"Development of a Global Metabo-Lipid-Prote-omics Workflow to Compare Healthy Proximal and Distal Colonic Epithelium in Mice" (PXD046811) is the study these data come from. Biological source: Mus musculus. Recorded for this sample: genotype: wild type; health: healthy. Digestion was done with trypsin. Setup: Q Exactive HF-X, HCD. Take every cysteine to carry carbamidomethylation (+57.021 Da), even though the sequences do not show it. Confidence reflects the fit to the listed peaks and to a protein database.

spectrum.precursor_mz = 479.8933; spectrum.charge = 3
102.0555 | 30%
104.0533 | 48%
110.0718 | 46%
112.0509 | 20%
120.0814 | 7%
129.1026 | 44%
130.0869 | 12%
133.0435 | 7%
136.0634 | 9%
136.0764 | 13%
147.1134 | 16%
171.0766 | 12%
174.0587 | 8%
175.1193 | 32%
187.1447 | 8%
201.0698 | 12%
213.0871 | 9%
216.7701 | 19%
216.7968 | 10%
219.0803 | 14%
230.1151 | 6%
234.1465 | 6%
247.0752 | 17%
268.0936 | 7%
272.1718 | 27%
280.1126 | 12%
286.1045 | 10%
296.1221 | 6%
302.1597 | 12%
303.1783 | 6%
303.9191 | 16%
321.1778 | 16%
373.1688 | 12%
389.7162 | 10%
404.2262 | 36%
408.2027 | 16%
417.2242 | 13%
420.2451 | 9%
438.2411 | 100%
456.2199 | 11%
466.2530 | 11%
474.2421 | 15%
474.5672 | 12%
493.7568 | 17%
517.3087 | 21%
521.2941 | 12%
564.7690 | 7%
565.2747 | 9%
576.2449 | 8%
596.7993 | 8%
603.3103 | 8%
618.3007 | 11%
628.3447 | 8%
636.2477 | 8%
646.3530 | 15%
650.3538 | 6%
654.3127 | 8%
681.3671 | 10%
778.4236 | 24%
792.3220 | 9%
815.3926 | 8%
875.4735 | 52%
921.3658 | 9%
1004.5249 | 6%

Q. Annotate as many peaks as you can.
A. 102.0555: imm(E); 104.0533: imm(M); 175.1193: y1; 280.1126: b5-NH3++; 303.1783: y2; 404.2262: y3; 517.3087: y4; 576.2449: b5; 628.3447: y5-H2O; 646.3530: y5; 792.3220: b7; 921.3658: b8

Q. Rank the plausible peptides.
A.
  KMNSDSEELTQR | very strong, 99%
Likely also present: MDSTEPPYSQKR, charge 3, m/z 480.23; its peaks: 247.0752: b2; 681.3671: y5; 778.4236: y6; 875.4735: y7; 1004.5249: y8